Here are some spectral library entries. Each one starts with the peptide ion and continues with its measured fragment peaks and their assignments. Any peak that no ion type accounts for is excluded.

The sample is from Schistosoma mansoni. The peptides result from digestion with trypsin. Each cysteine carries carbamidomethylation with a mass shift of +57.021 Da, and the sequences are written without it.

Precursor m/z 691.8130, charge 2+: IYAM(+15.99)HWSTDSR
110.071 100 imm H
136.076 50 imm Y
175.119 50 y_1
189.087 14 internal-ST
217.081 16 internal-TD
249.159 17 a_2
262.150 64 y_2
277.154 13 b_2
348.192 8 b_3
565.257 21 y_5
751.336 35 y_6
888.395 33 y_7
1042.469 18 y_9-CH4SO
Estimated probability: 0.99

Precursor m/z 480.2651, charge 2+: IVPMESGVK
70.065 57 imm P
72.081 32 imm V
84.045 7 imm E-H2O
84.081 16 imm K-NH3
86.097 100 imm L/I
102.055 5 imm E
104.053 3 imm M
129.102 19 y_1-H2O
130.086 14 y_1-NH3
147.112 18 y_1
185.165 52 a_2
201.105 16 internal-PM-CO
213.159 9 b_2
229.100 9 internal-PM
303.202 4 y_3
358.142 11 internal-PME
390.233 15 y_4
501.268 4 y_5-H2O
502.196 7 internal-PMESG
519.277 13 y_5
601.260 4 internal-PMESGV
650.316 26 y_6
747.369 50 y_7
Estimated probability: 0.99